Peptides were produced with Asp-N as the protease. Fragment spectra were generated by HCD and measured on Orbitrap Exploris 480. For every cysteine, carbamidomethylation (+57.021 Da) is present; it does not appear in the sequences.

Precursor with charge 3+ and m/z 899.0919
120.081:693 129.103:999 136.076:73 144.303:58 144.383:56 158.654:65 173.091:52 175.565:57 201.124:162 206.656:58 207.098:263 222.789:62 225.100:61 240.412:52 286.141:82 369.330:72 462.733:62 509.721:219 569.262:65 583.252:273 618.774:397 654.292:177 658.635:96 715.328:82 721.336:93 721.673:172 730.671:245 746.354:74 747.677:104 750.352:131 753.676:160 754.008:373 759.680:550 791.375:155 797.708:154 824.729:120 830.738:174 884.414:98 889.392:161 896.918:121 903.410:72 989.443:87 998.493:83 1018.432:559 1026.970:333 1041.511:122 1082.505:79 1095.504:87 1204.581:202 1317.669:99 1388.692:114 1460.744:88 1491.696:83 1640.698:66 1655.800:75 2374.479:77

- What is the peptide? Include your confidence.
  DGLKGSSDEEFAAALYHFNHSLVTS (confident, 99%)

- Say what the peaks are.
  imm F	120.081
imm Y	136.076
internal SL	201.124
y2	207.098
internal HS	225.100
b3	286.141
b10^2	509.721
b11^2	583.252
b12^2	618.774
b13^2	654.292
b15^2	746.354
b9	889.392
b10	1018.432
b19^2	1026.970
y9	1041.511
b20^2	1095.504
y10	1204.581
y11	1317.669
y12	1388.692
b15	1491.696

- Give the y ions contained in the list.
  y2, y9, y10, y11 and y12.